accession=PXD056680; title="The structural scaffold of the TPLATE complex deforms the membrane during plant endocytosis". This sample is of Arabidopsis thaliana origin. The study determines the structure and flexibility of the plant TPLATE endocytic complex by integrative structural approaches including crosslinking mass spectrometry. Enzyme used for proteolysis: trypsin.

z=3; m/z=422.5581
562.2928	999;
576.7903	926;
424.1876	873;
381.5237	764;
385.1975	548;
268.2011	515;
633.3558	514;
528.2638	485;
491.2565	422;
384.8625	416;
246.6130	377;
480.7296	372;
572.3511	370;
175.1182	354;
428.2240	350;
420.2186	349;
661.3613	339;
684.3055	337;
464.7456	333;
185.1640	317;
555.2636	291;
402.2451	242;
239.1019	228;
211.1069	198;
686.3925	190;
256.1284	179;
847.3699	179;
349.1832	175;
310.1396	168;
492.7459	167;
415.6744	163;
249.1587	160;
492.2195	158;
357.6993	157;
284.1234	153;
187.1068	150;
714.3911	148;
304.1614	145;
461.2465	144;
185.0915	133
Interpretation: IPAEH(cam)VTATNR
Confidence in the match: 0.90
Lower-ranked matches: none in contention
Molecular formula: C53H88N18O18
Monoisotopic mass: 1264.6524 Da
Mass error: +0.1 ppm
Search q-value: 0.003
Ions assigned: 175.1182 is y1, 461.2465 is y4, 562.2928 is y5, 661.3613 is y6, 428.2240 is y7^2, 492.7459 is y8^2, 528.2638 is y9^2, 576.7903 is y10^2, 384.8625 is y10^3, 492.2195 is internal PAEH(cam), 385.1975 is y10^3 isotope